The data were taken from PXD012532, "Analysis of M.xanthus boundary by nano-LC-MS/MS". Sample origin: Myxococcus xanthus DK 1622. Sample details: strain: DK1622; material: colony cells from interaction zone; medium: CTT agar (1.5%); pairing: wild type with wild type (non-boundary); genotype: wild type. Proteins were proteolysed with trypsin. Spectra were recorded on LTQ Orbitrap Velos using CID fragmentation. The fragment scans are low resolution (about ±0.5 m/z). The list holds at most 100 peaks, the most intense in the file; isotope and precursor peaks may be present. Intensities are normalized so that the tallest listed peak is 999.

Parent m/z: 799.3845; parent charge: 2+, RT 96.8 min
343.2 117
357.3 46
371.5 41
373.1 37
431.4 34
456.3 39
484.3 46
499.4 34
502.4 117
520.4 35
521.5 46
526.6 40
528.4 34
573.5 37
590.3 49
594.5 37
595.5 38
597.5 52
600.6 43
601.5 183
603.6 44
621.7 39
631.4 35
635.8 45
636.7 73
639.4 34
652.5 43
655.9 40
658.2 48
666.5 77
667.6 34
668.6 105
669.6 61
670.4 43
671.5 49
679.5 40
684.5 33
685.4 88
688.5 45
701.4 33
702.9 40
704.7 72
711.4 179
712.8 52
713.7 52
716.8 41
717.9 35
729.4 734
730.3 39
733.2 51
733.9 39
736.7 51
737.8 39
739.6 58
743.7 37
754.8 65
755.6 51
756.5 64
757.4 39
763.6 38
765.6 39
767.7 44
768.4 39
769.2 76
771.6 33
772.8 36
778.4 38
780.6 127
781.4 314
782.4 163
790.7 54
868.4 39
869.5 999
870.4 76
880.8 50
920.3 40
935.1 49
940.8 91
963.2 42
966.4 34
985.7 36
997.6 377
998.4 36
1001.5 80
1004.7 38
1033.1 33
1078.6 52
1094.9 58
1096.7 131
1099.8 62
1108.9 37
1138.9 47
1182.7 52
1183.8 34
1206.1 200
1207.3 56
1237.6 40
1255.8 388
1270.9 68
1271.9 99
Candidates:
1) EDWAVGAPSWGVPNL - firm
Modified residues: none; Elemental formula: C74H104N18O22; Precursor error: -1.8 ppm; Explained intensity: 45%; Backbone bonds with an ion: 8 of 14; From protein: Lipoprotein (MXAN_7199, Q1CWB1); Protein positions: 635-649; Taxon: Myxococcus xanthus; Measured neutral mass: 1596.754 Da; Order not fixed by the main ion series: E1-W3, P8-S9, G11-V12, P13-L15
Fragment ions: 343.2 is y3; 431.4 is b3; 484.3 is b4-H2O; 499.4 is y5; 502.4 is b4; 601.5 is b5; 685.4 is y6; 711.4 is b7-H2O; 729.4 is b7; 730.3 is b7 isotope; 869.5 is y8; 870.4 is y8 isotope; 940.8 is y9; 997.6 is y10; 998.4 is y10 isotope; 1078.6 is y11-H2O; 1096.7 is y11; 1255.8 is b12